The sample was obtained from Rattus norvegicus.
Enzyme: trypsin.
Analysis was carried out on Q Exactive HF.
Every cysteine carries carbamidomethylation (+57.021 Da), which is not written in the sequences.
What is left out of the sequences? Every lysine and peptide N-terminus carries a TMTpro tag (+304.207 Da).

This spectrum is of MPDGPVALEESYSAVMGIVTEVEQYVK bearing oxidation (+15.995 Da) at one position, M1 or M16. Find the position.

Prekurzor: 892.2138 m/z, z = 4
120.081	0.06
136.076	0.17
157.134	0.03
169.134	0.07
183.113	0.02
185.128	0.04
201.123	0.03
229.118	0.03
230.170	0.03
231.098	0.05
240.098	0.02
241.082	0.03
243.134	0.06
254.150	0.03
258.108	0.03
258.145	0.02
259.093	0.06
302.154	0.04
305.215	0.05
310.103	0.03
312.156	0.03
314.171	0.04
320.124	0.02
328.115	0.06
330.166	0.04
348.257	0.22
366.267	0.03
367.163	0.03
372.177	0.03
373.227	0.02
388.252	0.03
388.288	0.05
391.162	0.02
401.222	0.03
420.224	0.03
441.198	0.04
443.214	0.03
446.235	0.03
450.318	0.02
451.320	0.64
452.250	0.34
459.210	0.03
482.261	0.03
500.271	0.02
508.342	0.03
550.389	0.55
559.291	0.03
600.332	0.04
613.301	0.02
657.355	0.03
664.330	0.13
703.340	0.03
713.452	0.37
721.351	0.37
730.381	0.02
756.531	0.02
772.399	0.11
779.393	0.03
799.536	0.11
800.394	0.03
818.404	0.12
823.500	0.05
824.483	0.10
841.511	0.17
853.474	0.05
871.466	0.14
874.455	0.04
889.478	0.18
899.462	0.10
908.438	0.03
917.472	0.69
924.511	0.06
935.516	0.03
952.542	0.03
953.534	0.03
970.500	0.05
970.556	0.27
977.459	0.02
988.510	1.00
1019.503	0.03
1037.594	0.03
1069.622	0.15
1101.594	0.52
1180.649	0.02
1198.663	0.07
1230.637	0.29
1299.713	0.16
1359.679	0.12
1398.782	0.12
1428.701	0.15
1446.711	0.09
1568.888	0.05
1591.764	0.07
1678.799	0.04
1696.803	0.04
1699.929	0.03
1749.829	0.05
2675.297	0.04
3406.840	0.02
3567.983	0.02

Localization to M1 is in line with b6 at 917.472, b7 at 988.510 and b8 at 1101.594; localization to M16 is not. The site is M1: M[Oxidation]PDGPVALEESYSAVMGIVTEVEQYVK.

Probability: 99%
Labelled peaks:
136.076	immonium Y
157.134	int AL-CO
183.113	int VT-H2O
185.128	int AL
201.123	int VT
229.118	int EV
231.098	int TE
240.098	int EQ-H2O
241.082	int EE-H2O
243.134	int LE
254.150	int GPV
258.108	int EQ
258.145	int SAV
259.093	int EE
302.154	int AVM
305.215	cleaved tag
312.156	int VTE-H2O
314.171	int ALE
330.166	int VTE
367.163	int PDGP
372.177	int LEE
401.222	int VMGI
443.214	int ALEE
451.320	y1
452.250	b1
459.210	int LEES
550.389	y2
600.332	b3-CH4SO
657.355	b4-CH4SO
664.330	b3
703.340	b4-H2O
713.452	y3
721.351	b4
800.394	b5-H2O
818.404	b5
823.500	y4-H2O
824.483	y4-NH3
841.511	y4
853.474	b6-CH4SO
889.478	a6
899.462	b6-H2O
917.472	b6
924.511	b7-CH4SO
935.516	y14^2
952.542	y5-H2O
953.534	y5-NH3
970.500	b7-H2O
970.556	y5
988.510	b7
1037.594	b8-CH4SO
1069.622	y6
1101.594	b8
1180.649	y7-H2O
1198.663	y7
1230.637	b9
1299.713	y8
1359.679	b10
1398.782	y9
1428.701	b11-H2O
1446.711	b11
1568.888	y11
1591.764	b12-H2O
1678.799	b13-H2O
1696.803	b13
1699.929	y12
1749.829	b14-H2O